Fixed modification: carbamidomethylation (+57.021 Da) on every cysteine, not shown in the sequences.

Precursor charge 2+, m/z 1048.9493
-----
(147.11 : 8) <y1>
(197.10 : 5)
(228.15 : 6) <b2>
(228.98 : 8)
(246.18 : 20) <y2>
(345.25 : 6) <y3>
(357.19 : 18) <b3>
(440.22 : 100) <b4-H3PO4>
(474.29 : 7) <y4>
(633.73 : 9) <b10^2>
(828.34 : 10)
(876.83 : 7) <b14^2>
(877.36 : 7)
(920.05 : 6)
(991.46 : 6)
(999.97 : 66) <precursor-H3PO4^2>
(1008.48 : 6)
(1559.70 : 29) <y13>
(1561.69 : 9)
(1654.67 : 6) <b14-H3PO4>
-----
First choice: RAET(+79.97)PEEEDEVEEEVVK
Estimated probability: 99%
Modified residues: phosphorylation on T4 | Monoisotopic mass: 2095.8835 Da | Error: +0.3 ppm | Matched intensity: 83% | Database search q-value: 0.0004 | Precursor neutral mass: 2095.884 Da | Residues whose order the peaks leave open: R1-A2, P5-E10, V11-E13

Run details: Material from Caenorhabditis elegans was analysed. The sample: material: whole animals, neuronal proteins labelled by TurboID; genotype: pkc-1(nj3) loss of function; pan-neuronal TurboID; time: young adult; extract: streptavidin-enriched proteins, phosphopeptides. Digestion protease: trypsin. The instrument in this experiment was Q Exactive HF; ions were fragmented by HCD.